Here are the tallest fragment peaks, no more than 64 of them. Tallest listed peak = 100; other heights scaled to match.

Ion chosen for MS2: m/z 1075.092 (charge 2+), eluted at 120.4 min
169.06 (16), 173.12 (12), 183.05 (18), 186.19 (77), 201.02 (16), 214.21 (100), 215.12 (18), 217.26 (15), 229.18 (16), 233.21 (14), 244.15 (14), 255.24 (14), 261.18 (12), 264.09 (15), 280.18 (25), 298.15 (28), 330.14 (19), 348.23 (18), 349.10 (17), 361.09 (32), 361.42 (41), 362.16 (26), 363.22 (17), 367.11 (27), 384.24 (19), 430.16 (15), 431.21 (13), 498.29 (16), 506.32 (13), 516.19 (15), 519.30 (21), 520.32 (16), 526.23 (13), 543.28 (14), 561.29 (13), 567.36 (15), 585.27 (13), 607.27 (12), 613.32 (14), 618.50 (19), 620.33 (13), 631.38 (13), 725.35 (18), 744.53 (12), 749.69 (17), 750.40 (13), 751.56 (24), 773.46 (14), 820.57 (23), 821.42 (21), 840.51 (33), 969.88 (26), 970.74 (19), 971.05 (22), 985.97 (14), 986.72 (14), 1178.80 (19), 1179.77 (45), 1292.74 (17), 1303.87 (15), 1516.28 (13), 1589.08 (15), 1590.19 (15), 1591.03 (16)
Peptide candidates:
1. NVFISPLSISSALAMVLMGAK, likely
2. NVFISPLSLSSALAMVLMGAK, unlikely
Peak identities under the best match: {"a2": 186.19, "b2": 214.21, "b3": 361.42, "y5": 519.30, "b5-H2O": 543.28, "b5": 561.29, "y6": 618.50, "y7": 749.69, "y8": 820.57, "b8-H2O": 840.51, "y12": 1178.80, "y16": 1589.08, "y16 iso1": 1590.19}

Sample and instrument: Enzyme: trypsin. Fragmentation technique: HCD. Fragment m/z values are accurate only to about 0.5.